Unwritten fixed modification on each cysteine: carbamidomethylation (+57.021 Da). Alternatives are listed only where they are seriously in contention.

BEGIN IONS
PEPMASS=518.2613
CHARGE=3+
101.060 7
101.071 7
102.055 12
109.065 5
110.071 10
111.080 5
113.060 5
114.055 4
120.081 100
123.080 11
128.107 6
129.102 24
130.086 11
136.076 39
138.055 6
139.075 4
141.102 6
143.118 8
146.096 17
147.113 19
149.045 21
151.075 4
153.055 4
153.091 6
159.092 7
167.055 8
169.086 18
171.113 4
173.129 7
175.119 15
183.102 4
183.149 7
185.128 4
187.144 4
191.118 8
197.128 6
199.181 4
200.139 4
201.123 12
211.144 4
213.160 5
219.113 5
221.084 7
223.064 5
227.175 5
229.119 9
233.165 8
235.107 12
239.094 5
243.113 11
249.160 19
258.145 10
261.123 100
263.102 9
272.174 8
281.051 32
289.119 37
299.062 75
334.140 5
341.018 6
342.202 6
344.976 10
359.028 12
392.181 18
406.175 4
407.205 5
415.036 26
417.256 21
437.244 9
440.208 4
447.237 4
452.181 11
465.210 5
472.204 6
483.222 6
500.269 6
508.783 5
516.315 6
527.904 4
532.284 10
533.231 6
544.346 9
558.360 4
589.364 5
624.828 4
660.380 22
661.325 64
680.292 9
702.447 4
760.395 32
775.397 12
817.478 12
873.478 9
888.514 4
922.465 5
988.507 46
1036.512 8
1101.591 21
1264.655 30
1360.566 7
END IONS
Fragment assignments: [(147.113, "y1"), (417.256, "y3"), (532.284, "y4"), (661.325, "y5"), (760.395, "y6"), (873.478, "y7"), (437.244, "y7++"), (988.507, "y8"), (1101.591, "y9"), (1264.655, "y10"), (289.119, "b2"), (452.181, "b3"), (680.292, "b5"), (129.102, "y1-H2O"), (130.086, "y1-NH3"), (114.055, "a1"), (261.123, "a2"), (201.123, "int(LD-CO)"), (213.160, "int(LV)"), (229.119, "int(LD)"), (342.202, "int(LDL)"), (392.181, "int(YLD)"), (102.055, "E immonium"), (120.081, "F immonium"), (136.076, "Y immonium")]
Assignment: [Delta:H(2)C(2)]-DFYLDLVEDNRK
ID confidence: likely
Precursor neutral mass: 1551.762 Da

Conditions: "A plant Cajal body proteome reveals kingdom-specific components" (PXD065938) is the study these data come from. The sample under study is from Nicotiana benthamiana. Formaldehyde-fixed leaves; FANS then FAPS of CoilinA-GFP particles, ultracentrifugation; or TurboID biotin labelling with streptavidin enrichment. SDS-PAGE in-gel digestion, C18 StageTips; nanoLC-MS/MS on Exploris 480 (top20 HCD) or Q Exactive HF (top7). Conditions of this sample: material: leaf nuclear fractions and isolated Cajal bodies; extract: fluorescence-activated sorted nuclei and particles, crosslink reversed; method: label-free, Orbitrap Exploris 480, top20 HCD; pooled peak list. Digest: trypsin. Processing: isotope clusters collapsed and converted to charge 1; other peaks left as measured.